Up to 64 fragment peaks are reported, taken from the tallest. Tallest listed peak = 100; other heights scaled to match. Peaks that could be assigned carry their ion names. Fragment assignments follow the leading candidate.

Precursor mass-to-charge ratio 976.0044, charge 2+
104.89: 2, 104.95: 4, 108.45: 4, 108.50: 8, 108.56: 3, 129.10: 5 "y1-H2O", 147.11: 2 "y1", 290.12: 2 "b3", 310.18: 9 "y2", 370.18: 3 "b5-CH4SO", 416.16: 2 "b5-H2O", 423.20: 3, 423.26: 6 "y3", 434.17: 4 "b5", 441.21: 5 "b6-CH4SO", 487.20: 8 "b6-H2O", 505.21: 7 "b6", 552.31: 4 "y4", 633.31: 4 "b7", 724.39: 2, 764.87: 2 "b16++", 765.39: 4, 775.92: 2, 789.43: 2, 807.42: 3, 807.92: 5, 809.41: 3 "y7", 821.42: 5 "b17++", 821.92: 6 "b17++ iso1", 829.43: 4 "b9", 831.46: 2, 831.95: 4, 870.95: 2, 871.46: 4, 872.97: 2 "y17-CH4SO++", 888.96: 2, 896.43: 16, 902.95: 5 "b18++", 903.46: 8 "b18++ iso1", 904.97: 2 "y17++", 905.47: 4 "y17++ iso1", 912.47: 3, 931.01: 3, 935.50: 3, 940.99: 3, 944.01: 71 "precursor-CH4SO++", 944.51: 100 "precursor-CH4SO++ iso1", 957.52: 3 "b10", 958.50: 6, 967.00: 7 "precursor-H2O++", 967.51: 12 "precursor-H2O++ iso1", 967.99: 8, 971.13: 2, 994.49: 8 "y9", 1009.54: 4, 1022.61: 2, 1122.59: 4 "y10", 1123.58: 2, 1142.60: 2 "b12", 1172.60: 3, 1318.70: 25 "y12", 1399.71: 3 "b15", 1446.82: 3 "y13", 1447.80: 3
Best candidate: AAM(ox)GSAKPVKGQGAEELYK
Estimated confidence: 0.99
Molecular formula: C84H139N23O28S
Error: +3.2 ppm
Order not fixed by the main ion series: G4-S5, P8-V9, G11-Q12, G13-E15

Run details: The study's record names Nitratidesulfovibrio vulgaris str. Hildenborough and Methanococcus maripaludis S2. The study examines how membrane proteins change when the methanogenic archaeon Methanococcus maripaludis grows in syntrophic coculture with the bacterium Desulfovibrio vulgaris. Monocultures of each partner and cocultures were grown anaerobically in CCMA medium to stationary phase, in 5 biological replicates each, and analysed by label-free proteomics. The sample: material: whole cells; medium: CCMA medium, anaerobic, 37 °C; time: stationary phase. Enzyme: trypsin. Recorded with HCD fragmentation (instrument: Orbitrap Exploris 480).